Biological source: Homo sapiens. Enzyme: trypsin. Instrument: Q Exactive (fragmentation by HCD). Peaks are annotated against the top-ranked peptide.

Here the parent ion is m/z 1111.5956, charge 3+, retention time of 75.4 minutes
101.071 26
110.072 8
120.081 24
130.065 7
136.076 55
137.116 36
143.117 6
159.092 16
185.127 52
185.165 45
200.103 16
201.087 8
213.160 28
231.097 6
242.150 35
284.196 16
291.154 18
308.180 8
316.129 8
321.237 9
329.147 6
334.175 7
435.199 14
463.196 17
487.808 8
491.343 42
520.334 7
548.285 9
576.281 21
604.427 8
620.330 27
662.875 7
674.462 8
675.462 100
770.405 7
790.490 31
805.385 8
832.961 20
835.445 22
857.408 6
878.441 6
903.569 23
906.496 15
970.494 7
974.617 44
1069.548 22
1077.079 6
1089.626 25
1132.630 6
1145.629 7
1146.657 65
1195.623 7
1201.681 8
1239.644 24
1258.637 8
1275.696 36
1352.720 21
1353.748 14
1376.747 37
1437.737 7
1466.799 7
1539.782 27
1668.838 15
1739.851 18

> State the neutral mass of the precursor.
By the relation M = (m/z − 1.00728) × 3, M is 3331.765 Da.

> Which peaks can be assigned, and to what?
y1 185.127, y2 321.237, y4 491.343, y5 604.427, y6 675.462, y7 790.490, y8 903.569, y9 974.617, y9(2+) 487.808, y10 1089.626, y11 1146.657, y12 1275.696, y13 1376.747, y14(2+) 770.405, y15 1668.838, y21(2+) 1132.630, b2 213.160, b5 520.334, b7 835.445, b8 906.496, b9 1069.548, b11 1239.644, b11(2+) 620.330, b12 1352.720, b15(2+) 832.961, b17-NH3(2+) 970.494, a2 185.165, QA internal 200.103, EA internal 201.087, TE internal 231.097, LQ internal 242.150, LGL internal 284.196, GNK[Label:13C(6)15N(2)] internal 308.180, WE internal 316.129, QAE internal 329.147, YLG internal 334.175, imm(Q) 101.071, imm(Y) 136.076, imm(W) 159.092

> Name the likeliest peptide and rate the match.
* IVGNK[Label:13C(6)15N(2)]WEAYLGLLQAEYTEGDALDALGLK[Label:13C(6)15N(2)]R[Label:13C(6)15N(4)] - 99%

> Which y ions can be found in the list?
y1, y2, y4, y5, y6, y7, y8, y9, y10, y11, y12, y13, y14, y15 and y21.

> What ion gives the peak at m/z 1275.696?
m/z 1275.696 is labelled y12, which refers to the last 12 residues (EGDALDALGLKR), charge 1+.

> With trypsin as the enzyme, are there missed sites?
No missed sites.